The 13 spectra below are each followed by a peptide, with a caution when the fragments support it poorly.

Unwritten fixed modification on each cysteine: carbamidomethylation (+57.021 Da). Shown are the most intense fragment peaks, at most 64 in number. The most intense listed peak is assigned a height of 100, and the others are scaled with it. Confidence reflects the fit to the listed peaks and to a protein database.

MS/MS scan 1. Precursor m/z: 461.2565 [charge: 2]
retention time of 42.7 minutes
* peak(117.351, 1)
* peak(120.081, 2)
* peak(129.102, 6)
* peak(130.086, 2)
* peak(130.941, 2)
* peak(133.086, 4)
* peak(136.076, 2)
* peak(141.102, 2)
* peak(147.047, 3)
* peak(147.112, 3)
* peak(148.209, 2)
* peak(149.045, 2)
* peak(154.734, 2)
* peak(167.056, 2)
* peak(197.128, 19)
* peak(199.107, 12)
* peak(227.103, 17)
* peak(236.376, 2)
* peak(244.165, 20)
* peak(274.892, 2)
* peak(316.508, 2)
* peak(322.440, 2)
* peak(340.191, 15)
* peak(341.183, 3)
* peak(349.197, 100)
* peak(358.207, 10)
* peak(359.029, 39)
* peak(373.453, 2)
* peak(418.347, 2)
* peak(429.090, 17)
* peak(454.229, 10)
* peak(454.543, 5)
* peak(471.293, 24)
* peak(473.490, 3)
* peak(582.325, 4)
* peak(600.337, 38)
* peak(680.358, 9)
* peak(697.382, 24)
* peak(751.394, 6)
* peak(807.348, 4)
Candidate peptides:
1. [Gln->pyro-Glu]-QLPELNPK | near certain, 99%
Bond coverage: 6 of 7
Peak annotations:
- y1-18, 129.102
- y1-17, 130.086
- y1, 147.112
- a2, 197.128
- internal PE-28, 199.107
- internal PE, 227.103
- y2, 244.165
- y6-18^2, 340.191
- y3-17, 341.183
- y6^2, 349.197
- y3, 358.207
- internal PELN, 454.229
- y4, 471.293
- y5-18, 582.325
- y5, 600.337
- y6-17, 680.358
- y6, 697.382

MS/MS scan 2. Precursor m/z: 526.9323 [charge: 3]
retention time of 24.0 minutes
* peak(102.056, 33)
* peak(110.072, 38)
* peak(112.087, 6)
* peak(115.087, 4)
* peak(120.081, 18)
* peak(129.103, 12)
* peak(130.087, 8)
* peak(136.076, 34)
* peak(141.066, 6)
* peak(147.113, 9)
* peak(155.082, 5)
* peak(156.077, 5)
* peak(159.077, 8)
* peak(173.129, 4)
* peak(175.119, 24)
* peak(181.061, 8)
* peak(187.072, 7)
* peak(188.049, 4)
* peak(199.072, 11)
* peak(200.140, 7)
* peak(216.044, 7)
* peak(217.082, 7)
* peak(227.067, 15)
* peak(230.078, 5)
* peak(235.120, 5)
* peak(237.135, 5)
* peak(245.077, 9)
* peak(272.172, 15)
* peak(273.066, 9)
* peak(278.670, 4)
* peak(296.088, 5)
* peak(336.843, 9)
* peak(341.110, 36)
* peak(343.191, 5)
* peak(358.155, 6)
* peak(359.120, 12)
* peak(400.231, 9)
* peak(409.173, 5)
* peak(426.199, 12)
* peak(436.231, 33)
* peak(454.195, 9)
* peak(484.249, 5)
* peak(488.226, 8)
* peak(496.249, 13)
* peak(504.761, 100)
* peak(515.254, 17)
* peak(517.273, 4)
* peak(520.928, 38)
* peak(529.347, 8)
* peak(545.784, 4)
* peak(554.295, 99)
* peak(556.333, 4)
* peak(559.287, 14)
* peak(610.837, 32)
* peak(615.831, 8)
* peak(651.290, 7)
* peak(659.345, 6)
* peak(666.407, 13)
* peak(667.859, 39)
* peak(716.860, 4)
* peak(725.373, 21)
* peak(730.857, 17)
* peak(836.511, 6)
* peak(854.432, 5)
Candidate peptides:
1. EDNLVHWERPQR | near certain, 99%
Bond coverage: 10 of 11
Peak annotations:
- a1, 102.056
- immonium H, 110.072
- immonium R-17, 112.087
- y1, 175.119
- a2, 217.082
- b2-18, 227.067
- internal DN, 230.078
- internal VH, 237.135
- b2, 245.077
- y4^2, 278.670
- b3-18, 341.110
- y5^2, 343.191
- b3, 359.120
- y3, 400.231
- y6^2, 436.231
- b4-18, 454.195
- y7-17^2, 496.249
- y7^2, 504.761
- precursor-18^3, 520.928
- y8-17^2, 545.784
- y8^2, 554.295
- y4, 556.333
- y9^2, 610.837
- y10-17^2, 659.345
- y10^2, 667.859
- y11-17^2, 716.860
- y11^2, 725.373
- y6-17, 854.432

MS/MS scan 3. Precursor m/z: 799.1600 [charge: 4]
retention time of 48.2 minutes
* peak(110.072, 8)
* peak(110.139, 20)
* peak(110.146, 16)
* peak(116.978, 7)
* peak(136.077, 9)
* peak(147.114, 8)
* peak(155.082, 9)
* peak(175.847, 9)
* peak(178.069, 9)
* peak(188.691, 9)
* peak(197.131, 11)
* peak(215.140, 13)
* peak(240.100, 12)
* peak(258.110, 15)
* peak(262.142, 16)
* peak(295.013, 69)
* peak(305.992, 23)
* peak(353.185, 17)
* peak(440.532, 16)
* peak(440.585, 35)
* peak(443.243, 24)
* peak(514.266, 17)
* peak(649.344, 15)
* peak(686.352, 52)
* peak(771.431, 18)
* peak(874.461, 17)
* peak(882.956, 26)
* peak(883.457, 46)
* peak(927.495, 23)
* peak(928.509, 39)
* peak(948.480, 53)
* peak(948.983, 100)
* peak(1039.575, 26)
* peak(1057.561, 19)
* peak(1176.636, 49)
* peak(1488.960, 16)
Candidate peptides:
1. DREIATLQEQLMTSEATVHSLQATVHQR picked at isotope +1 | very likely, 85%
2. DREIATLQEQ[Deamidated]LMTSEATVHSLQATVHQR | long shot, 5%
Bond coverage: 7 of 27
Peak annotations for the leading candidate:
- immonium H, 110.072
- b4, 514.266
- b11^2, 649.344
- b6, 686.352
- y16^2, 882.956
- y16^2 M+1, 883.457
- b8, 927.495
- y17^2, 948.480
- y17^2 M+1, 948.983
- y9, 1039.575
- y10, 1176.636

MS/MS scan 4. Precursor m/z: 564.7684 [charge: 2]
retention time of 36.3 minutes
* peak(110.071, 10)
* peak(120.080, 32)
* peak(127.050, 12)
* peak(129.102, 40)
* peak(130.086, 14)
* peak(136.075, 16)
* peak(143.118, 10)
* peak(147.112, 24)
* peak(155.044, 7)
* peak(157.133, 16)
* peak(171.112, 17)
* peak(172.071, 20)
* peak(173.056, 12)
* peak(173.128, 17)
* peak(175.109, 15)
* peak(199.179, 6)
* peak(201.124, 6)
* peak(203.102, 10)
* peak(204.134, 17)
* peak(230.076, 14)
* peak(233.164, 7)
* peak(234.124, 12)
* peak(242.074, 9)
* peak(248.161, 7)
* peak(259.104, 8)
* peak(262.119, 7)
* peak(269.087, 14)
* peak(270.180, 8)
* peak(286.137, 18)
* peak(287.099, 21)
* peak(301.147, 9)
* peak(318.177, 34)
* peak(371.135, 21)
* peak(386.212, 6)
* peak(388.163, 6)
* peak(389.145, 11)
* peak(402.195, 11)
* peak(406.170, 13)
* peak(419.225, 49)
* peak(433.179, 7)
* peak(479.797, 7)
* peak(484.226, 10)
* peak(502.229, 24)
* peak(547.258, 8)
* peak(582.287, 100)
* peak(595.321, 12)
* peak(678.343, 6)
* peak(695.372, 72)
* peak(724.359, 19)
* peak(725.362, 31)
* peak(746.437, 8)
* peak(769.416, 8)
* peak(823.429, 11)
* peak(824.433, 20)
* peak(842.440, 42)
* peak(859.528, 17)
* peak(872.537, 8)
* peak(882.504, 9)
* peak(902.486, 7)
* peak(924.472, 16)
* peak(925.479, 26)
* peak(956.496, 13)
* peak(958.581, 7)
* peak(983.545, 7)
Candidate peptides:
1. GN[Deamidated]NFLYTNGK | toss-up, 60%
2. GNN[Deamidated]FLYTNGK | long shot, 35%
Peak annotations for the leading candidate:
- immonium F, 120.080
- y1-18, 129.102
- y1-17, 130.086
- immonium Y, 136.075
- y1, 147.112
- b2-18, 155.044
- internal NG, 172.071
- b2, 173.056
- y2, 204.134
- internal N[Deamidated]N, 230.076
- internal NF-28, 234.124
- a3, 259.104
- internal NF, 262.119
- b3-18, 269.087
- b3, 287.099
- y3-17, 301.147
- y3, 318.177
- y4-17, 402.195
- y4, 419.225
- y5, 582.287
- y6-17, 678.343
- y6, 695.372
- y7-18, 824.433
- y7, 842.440

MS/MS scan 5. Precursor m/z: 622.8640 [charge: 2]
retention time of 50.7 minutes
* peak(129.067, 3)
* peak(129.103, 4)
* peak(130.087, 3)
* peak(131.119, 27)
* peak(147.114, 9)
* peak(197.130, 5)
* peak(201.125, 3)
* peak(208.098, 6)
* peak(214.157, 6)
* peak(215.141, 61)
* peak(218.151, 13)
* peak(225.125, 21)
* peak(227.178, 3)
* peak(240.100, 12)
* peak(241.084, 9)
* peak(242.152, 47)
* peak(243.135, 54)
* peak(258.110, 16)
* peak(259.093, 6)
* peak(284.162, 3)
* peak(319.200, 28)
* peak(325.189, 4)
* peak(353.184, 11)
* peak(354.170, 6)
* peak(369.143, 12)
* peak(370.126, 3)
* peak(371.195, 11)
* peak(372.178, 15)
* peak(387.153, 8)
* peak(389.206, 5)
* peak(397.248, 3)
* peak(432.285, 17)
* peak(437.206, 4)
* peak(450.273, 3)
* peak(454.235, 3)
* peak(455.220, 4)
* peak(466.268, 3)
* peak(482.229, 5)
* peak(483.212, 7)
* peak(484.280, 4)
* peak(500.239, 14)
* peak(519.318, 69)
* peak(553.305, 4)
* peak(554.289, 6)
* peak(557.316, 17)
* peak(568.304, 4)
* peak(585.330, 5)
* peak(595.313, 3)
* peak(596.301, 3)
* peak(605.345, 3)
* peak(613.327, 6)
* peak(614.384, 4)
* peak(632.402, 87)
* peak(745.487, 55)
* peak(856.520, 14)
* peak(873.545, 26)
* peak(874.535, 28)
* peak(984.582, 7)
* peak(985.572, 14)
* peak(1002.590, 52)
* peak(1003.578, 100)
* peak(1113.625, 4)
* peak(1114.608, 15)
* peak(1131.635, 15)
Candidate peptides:
1. LQEQ[Deamidated]ILSLTAK | likely, 80%
2. LQ[Deamidated]EQILSLTAK | long shot, 15%
Peak annotations for the leading candidate:
- y1-18, 129.103
- y1-17, 130.087
- y1, 147.114
- internal LT-18, 197.130
- y2-17, 201.125
- a2, 214.157
- internal LT, 215.141
- y2, 218.151
- b2-17, 225.125
- internal IL, 227.178
- internal QE-18, 240.100
- internal EQ[Deamidated]-18, 241.084
- b2, 242.152
- internal Q[Deamidated]I, 243.135
- internal QE, 258.110
- internal EQ[Deamidated], 259.093
- y3, 319.200
- b3-18, 353.184
- b3-17, 354.170
- internal QEQ[Deamidated]-18, 369.143
- b3, 371.195
- internal EQ[Deamidated]I, 372.178
- internal QEQ[Deamidated], 387.153
- y4, 432.285
- b4-18, 482.229
- b4-17, 483.212
- b4, 500.239
- y5, 519.318
- y10-18^2, 557.316
- a5, 585.330
- b5-18, 595.313
- b5-17, 596.301
- b5, 613.327
- y6, 632.402
- y7, 745.487
- y8-18, 856.520
- y8, 874.535
- y9-18, 985.572
- y9, 1003.578
- y10-18, 1113.625
- y10-17, 1114.608
- y10, 1131.635

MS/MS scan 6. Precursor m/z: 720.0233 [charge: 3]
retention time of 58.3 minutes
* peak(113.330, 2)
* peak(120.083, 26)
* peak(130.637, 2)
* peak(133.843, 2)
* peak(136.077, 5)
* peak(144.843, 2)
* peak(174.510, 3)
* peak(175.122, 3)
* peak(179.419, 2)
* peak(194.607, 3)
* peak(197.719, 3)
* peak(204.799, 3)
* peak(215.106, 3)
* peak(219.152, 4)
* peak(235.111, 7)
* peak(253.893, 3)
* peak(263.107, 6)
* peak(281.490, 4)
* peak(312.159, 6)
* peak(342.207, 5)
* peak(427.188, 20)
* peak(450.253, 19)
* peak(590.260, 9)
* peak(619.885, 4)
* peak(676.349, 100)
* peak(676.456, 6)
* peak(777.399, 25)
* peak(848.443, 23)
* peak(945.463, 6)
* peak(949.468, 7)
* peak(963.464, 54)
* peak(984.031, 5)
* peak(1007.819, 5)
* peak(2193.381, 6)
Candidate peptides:
1. ESLDYLLDFVDATPEFQR | very likely, 90%
Bond coverage: 7 of 17
Peak annotations:
- immonium F, 120.083
- immonium Y, 136.077
- y1, 175.122
- internal VD, 215.106
- internal DF-28, 235.111
- internal DF, 263.107
- b3-18, 312.159
- internal LLD, 342.207
- b4-18, 427.188
- y3, 450.253
- b5-18, 590.260
- y5, 676.349
- y6, 777.399
- y7, 848.443
- y8-18, 945.463
- b8, 949.468
- y8, 963.464

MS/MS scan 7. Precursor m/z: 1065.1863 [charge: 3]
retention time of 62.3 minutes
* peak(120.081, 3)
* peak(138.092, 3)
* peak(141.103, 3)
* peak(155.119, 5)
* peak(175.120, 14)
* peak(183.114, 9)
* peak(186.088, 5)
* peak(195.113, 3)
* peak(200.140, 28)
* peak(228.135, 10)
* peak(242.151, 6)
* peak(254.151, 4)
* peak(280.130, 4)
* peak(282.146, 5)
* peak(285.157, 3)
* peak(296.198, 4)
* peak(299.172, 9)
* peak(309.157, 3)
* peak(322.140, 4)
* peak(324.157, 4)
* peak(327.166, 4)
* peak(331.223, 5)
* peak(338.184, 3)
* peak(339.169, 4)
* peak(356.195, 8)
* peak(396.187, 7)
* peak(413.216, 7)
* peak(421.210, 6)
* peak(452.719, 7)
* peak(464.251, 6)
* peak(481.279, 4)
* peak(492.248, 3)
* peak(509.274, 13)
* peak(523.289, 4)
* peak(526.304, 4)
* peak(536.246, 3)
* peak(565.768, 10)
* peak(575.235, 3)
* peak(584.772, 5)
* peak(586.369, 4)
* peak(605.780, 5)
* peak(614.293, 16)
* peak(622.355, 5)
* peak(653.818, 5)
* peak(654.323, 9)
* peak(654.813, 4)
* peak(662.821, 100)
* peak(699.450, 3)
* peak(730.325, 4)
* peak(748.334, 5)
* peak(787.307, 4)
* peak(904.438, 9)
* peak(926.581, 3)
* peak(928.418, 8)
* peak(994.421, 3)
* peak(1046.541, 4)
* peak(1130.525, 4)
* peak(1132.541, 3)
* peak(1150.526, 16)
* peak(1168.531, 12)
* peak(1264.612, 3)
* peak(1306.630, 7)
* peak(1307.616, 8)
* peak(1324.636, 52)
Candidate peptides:
1. NLQGLLQMAITAGSEEPDPPPEPMSEERR picked at isotope +1 | very likely, 90%
Bond coverage: 10 of 28
Peak annotations:
- y1, 175.120
- internal QG, 186.088
- internal PP, 195.113
- a2, 200.140
- b2, 228.135
- internal LQ, 242.151
- internal LQG, 299.172
- internal PPE, 324.157
- y2, 331.223
- b3-18, 338.184
- b3-17, 339.169
- b3, 356.195
- b4-17, 396.187
- b4, 413.216
- internal PPPE, 421.210
- y7^2, 452.719
- b5-17, 509.274
- b5, 526.304
- y9^2, 565.768
- y10-17^2, 605.780
- y10^2, 614.293
- b6-17, 622.355
- y11-18^2, 653.818
- y11-18^2 M+1, 654.323
- y11^2, 662.821
- internal PMSEER, 730.325
- y7, 904.438
- y9, 1130.525
- y11-18, 1306.630
- y11-17, 1307.616
- y11, 1324.636

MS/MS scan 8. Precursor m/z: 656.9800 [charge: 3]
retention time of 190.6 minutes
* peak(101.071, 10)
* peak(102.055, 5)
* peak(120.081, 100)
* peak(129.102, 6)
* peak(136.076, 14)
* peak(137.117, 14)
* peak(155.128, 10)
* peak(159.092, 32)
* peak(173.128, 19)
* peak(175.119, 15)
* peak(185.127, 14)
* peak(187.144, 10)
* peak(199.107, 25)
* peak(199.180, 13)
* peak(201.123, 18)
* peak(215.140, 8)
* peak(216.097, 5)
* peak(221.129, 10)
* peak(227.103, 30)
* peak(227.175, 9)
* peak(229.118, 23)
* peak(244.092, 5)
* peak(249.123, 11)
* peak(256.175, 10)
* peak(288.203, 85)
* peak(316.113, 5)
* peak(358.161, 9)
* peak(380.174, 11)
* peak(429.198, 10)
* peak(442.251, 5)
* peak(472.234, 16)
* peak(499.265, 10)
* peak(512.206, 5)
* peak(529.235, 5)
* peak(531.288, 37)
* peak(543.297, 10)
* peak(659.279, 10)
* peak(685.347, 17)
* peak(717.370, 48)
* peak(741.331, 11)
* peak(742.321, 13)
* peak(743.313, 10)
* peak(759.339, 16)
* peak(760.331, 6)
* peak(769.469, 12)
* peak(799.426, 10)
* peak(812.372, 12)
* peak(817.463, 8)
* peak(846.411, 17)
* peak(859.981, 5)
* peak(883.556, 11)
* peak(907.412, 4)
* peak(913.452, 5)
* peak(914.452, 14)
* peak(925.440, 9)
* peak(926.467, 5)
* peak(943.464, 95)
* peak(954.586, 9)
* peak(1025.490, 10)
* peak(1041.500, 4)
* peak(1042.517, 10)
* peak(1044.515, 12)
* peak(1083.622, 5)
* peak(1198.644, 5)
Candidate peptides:
1. QASQNFTFTPEWGADLR picked at isotope +1 | very likely, 90%
Bond coverage: 8 of 16
Peak annotations:
- a1, 101.071
- immonium E, 102.055
- immonium F, 120.081
- immonium W, 159.092
- y1, 175.119
- internal TP, 199.107
- internal DL-28, 201.123
- internal SQ, 216.097
- internal FT-28, 221.129
- internal PE, 227.103
- internal DL, 229.118
- internal GAD, 244.092
- internal FT, 249.123
- y2, 288.203
- y8^2, 472.234
- b5-17, 512.206
- b5, 529.235
- y5, 531.288
- b6-17, 659.279
- y6, 717.370
- b7-18, 759.339
- b7-17, 760.331
- y7, 846.411
- y8, 943.464
- y9, 1044.515

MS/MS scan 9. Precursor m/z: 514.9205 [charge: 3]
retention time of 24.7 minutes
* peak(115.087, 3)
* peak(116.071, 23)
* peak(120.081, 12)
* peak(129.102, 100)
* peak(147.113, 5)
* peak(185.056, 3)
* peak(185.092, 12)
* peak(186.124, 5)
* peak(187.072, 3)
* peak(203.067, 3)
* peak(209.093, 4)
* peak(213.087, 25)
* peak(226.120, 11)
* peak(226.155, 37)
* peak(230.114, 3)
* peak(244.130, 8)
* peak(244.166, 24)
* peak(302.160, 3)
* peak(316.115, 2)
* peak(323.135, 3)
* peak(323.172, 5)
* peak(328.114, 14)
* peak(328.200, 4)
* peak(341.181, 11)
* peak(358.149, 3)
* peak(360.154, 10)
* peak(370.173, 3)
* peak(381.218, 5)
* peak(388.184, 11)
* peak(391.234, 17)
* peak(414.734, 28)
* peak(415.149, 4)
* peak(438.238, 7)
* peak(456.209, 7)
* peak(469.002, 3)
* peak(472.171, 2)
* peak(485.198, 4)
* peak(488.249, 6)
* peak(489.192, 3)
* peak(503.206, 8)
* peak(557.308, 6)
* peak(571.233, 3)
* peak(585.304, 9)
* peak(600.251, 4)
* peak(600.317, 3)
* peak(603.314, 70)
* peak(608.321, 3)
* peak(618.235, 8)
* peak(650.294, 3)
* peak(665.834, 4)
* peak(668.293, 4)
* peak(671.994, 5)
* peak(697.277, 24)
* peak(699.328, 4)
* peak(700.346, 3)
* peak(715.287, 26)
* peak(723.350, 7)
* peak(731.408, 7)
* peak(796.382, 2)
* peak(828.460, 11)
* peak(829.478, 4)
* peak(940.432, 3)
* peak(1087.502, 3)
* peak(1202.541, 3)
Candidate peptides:
1. PDDSGKDPKPDFPK | near certain, 99%
Bond coverage: 11 of 13
Peak annotations:
- immonium F, 120.081
- y1-18, 129.102
- y1, 147.113
- internal DS-18, 185.056
- a2, 185.092
- internal GK, 186.124
- internal DS, 203.067
- b2, 213.087
- y2-18, 226.155
- internal KD, 244.130
- y2, 244.166
- y5^2, 302.160
- b3, 328.114
- internal KDP, 341.181
- b7^2, 358.149
- internal PDF, 360.154
- internal DSGK, 388.184
- y3, 391.234
- y7^2, 414.734
- b4, 415.149
- internal DPKP, 438.238
- b5, 472.171
- y4-18, 488.249
- y5-18, 585.304
- y5, 603.314
- y11^2, 608.321
- b12^2, 650.294
- y12^2, 665.834
- b7-18, 697.277
- b7, 715.287
- y13^2, 723.350
- y6, 731.408
- y7, 828.460
- b9, 940.432

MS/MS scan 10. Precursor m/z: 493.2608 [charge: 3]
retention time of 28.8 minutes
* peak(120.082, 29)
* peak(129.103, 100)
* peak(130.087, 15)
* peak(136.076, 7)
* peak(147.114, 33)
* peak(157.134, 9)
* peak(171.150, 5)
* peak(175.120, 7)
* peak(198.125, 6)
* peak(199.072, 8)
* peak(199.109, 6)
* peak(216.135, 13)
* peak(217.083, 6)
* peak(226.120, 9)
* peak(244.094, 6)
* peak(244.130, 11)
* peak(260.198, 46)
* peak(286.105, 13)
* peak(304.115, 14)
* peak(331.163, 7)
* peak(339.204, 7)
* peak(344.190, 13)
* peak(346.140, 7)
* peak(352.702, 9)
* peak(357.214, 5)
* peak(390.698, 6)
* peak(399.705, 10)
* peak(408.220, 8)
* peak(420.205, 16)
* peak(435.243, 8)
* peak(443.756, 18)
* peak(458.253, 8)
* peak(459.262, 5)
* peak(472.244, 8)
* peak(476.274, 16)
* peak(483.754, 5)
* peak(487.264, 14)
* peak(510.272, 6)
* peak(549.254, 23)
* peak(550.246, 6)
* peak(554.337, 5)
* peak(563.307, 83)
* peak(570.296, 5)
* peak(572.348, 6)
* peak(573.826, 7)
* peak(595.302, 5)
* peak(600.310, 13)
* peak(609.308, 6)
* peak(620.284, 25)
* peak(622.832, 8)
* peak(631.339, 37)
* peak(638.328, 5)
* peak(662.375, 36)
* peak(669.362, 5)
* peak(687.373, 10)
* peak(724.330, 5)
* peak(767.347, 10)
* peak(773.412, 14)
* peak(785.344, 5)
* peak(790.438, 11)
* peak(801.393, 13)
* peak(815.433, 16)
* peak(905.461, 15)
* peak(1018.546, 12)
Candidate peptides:
1. SKDKLDQVSSEIK picked at isotope +1 | very likely, 90%
Bond coverage: 10 of 12
Peak annotations:
- y1-18, 129.103
- y1-17, 130.087
- y1, 147.114
- b2-18, 198.125
- internal SE-18, 199.072
- b2-17, 199.109
- b2, 216.135
- internal SE, 217.083
- internal DQ, 244.094
- internal KD, 244.130
- y2, 260.198
- internal SSE-18, 286.105
- internal SSE, 304.115
- b3, 331.163
- b6^2, 344.190
- internal DKL, 357.214
- b7-17^2, 399.705
- b7^2, 408.220
- b4, 459.262
- internal DKLD, 472.244
- y4, 476.274
- precursor-17^3, 487.264
- b5-18, 554.337
- y5, 563.307
- b5, 572.348
- y10^2, 573.826
- b11^2, 609.308
- y11-17^2, 622.832
- y11^2, 631.339
- y6, 662.375
- b6-18, 669.362
- b6, 687.373
- y7-17, 773.412
- y7, 790.438
- b7, 815.433
- y8, 905.461
- y9, 1018.546

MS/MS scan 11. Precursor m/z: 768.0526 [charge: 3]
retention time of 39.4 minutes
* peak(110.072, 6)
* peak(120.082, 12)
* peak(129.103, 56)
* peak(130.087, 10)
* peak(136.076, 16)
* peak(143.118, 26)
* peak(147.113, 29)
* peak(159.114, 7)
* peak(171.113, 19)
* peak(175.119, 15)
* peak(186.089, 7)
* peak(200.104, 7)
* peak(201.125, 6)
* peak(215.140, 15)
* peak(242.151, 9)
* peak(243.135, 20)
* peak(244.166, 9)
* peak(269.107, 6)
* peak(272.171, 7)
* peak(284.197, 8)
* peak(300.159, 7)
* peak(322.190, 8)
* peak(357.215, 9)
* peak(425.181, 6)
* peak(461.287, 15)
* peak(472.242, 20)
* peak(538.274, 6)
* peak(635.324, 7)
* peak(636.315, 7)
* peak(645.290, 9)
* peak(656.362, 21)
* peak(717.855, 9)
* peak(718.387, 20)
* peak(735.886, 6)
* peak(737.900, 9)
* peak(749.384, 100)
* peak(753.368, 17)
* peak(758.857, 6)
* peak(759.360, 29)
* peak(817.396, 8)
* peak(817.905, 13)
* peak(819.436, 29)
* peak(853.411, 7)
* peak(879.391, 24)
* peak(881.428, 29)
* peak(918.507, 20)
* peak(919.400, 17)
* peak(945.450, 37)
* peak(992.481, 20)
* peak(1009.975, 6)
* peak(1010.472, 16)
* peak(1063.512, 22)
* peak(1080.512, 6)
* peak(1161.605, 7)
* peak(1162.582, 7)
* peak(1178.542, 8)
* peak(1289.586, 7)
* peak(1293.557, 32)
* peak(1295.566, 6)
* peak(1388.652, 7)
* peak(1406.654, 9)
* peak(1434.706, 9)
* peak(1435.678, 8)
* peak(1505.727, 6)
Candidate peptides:
1. GILEGAGAGAAGGSDAEVTAADWKK | near certain, 99%
Bond coverage: 12 of 24
Peak annotations:
- y1-18, 129.103
- y1-17, 130.087
- a2, 143.118
- y1, 147.113
- b2, 171.113
- internal GAG, 186.089
- internal AGA, 200.104
- b3, 284.197
- internal LEG, 300.159
- y3, 461.287
- y14^2, 717.855
- y6, 718.387
- y15^2, 753.368
- y17^2, 817.396
- y17^2 M+1, 817.905
- y7, 819.436
- y19^2, 881.428
- y8, 918.507
- y21^2, 945.450
- y22^2, 1009.975
- y14, 1434.706
- y15, 1505.727

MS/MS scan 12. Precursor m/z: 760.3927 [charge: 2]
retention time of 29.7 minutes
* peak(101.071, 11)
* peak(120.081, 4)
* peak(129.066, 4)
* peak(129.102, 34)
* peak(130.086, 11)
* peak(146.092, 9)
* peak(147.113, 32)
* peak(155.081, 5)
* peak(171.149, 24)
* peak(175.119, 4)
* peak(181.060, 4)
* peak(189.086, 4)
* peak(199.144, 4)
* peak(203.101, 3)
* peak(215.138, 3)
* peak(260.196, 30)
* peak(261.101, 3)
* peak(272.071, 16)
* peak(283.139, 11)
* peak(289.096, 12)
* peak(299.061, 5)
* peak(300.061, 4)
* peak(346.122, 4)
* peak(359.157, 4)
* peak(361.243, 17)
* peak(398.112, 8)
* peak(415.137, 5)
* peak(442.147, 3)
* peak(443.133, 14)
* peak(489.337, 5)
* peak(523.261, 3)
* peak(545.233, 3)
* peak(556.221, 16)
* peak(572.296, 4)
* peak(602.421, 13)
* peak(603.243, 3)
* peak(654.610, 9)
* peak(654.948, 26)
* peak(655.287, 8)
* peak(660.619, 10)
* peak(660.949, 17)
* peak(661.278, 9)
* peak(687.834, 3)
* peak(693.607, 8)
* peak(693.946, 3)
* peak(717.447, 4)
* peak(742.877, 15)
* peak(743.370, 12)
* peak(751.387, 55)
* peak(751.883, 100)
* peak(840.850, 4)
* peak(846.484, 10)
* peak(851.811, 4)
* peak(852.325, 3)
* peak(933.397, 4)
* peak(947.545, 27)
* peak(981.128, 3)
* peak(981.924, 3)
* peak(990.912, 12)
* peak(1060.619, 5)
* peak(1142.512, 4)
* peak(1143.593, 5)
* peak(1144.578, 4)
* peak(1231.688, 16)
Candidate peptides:
1. QCGNLTEDLKTIK | near certain, 99%
Bond coverage: 11 of 12
Peak annotations:
- a1, 101.071
- y1-18, 129.102
- y1-17, 130.086
- y1, 147.113
- internal LT, 215.138
- y2, 260.196
- a2, 261.101
- b2-17, 272.071
- b2, 289.096
- b3, 346.122
- y3, 361.243
- b4-18, 442.147
- b4-17, 443.133
- y4, 489.337
- b5-17, 556.221
- y5, 602.421
- y6, 717.447
- precursor-18^2, 751.387
- precursor-17^2, 751.883
- y7, 846.484
- y8, 947.545
- y9, 1060.619
- b10-17, 1142.512
- y11, 1231.688

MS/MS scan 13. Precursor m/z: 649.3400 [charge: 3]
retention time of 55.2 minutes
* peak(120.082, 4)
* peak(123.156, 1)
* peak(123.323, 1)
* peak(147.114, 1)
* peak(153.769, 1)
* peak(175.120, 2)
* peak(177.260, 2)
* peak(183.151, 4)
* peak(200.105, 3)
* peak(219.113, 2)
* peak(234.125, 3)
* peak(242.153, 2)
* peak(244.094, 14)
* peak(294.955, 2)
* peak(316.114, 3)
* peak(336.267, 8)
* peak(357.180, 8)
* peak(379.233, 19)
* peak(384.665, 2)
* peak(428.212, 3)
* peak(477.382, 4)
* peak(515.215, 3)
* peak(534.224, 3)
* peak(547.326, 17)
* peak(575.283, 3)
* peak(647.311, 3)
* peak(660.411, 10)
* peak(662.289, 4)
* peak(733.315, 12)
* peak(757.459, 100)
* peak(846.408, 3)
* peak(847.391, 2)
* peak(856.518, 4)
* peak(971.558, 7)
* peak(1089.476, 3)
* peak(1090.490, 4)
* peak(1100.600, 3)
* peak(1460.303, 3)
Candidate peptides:
1. AQDEAFALQDVPLSSVVR picked at isotope +1 | toss-up, 60%
2. AQDEAFALQ[Deamidated]DVPLSSVVR | long shot, 30%
Peak annotations for the leading candidate:
- immonium F, 120.082
- y1, 175.120
- b2, 200.105
- internal AF, 219.113
- internal LQ, 242.153
- internal QD, 244.094
- internal DEA, 316.114
- internal LQD, 357.180
- y7^2, 379.233
- b5, 515.215
- y5, 547.326
- y6, 660.411
- b6, 662.289
- b7, 733.315
- y7, 757.459
- b8, 846.408
- y8, 856.518
- y9, 971.558
- b10, 1089.476

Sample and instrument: Sample from Homo sapiens. Proteolysis was carried out with trypsin. Fragmentation used: HCD.